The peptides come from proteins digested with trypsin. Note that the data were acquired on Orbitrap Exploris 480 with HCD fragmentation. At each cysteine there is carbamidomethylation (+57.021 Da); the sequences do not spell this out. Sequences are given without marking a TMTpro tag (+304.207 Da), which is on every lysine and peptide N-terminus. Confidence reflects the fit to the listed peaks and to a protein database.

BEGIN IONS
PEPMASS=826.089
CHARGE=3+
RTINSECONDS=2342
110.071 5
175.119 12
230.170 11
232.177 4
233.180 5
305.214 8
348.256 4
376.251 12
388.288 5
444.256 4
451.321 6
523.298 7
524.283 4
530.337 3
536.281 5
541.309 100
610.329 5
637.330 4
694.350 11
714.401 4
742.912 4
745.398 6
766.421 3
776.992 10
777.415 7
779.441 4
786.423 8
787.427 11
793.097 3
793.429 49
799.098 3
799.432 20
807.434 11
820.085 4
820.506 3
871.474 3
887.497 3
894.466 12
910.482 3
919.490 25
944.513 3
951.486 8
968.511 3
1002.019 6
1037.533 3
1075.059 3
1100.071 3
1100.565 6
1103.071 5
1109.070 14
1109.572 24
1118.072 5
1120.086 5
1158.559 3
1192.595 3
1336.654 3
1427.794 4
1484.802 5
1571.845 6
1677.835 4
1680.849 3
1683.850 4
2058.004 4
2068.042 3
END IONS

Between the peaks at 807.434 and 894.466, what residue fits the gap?
With a residue mass of 87.032, serine (S) matches the gap of 87.032.

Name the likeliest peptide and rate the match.
ACTGLSGPGSGSKS[Phospho]PPATR, probability 99%

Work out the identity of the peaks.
[(175.119, "y1"), (305.214, "tag ion"), (348.256, "a1"), (376.251, "b1"), (444.256, "y4"), (523.298, "y5-18"), (524.283, "y5-17"), (536.281, "b2"), (541.309, "y5"), (610.329, "y6-98"), (637.330, "b3"), (694.350, "b4"), (714.401, "y12-98^2"), (742.912, "y13-98^2"), (779.441, "a5"), (786.423, "y14-98^2"), (793.429, "p-98^3"), (807.434, "b5"), (820.085, "p-18^3"), (871.474, "y16-98^2"), (894.466, "b6"), (919.490, "b14-98^2"), (951.486, "b7"), (1002.019, "y18-98^2"), (1192.595, "b10"), (1336.654, "b12"), (1427.794, "y12-98"), (1484.802, "y13-98"), (1571.845, "y14-98")]

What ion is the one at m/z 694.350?
The m/z 694.350 peak is b4, meaning the first 4 residues (ACTG), charge 1+.

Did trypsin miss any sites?
Yes, 1; the enzyme did not cut after K13.